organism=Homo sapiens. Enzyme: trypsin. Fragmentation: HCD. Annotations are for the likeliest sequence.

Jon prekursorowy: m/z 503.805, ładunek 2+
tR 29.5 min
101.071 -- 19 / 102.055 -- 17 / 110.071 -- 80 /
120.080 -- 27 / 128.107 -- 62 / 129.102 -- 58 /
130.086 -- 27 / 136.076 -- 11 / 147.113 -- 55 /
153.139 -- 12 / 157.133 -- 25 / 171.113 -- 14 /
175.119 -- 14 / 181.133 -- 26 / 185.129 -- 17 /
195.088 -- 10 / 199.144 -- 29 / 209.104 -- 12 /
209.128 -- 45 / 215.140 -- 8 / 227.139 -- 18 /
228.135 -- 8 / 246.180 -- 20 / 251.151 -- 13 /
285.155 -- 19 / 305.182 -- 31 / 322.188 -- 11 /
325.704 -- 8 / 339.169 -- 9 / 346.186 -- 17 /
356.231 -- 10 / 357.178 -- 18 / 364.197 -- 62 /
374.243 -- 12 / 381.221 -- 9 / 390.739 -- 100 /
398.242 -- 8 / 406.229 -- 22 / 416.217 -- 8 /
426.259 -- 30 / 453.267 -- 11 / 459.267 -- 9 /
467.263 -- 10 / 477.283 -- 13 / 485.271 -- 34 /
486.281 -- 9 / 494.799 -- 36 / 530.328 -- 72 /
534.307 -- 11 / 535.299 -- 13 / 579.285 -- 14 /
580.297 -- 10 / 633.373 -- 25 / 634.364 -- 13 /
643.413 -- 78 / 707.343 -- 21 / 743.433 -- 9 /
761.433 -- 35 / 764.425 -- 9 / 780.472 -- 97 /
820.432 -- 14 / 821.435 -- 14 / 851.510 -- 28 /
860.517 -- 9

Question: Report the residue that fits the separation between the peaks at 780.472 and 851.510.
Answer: The match is alanine (A): gap 71.038, residue mass 71.037.

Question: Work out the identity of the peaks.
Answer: 147.113 is y1, 246.180 is y2, 374.243 is y3, 530.328 is y5, 643.413 is y6, 780.472 is y7, 390.739 is y7²⁺, 851.510 is y8, 426.259 is y8²⁺, 227.139 is b2, 364.197 is b3, 477.283 is b4, 534.307 is b5, 633.373 is b6, 761.433 is b7, 381.221 is b7²⁺, 129.102 is y1-H2O, 130.086 is y1-NH3, 356.231 is y3-H2O, 209.128 is b2-H2O, 346.186 is b3-H2O, 459.267 is b4-H2O, 128.107 is a1, 199.144 is a2, 494.799 is precursor-H2O²⁺, 171.113 is internal-LG, 209.104 is internal-AH, 228.135 is internal-VQ, 251.151 is internal-HL, 285.155 is internal-GVQ, 322.188 is internal-AHL, 398.242 is internal-LGVQ, 101.071 is imm Q, 110.071 is imm H

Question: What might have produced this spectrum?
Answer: [Acetyl]-LAHLGVQVK (near certain, 99%)

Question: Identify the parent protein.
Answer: Dolichyl-diphosphooligosaccharide--protein glycosyltransferase subunit 1 (RPN1, P04843), residues 81 to 89.

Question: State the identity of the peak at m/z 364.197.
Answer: mz=364.197; ion=b3; description=the first 3 residues (LAH), charge 1+

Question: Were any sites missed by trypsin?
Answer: No.

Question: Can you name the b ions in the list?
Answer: b2, b3, b4, b5, b6 and b7.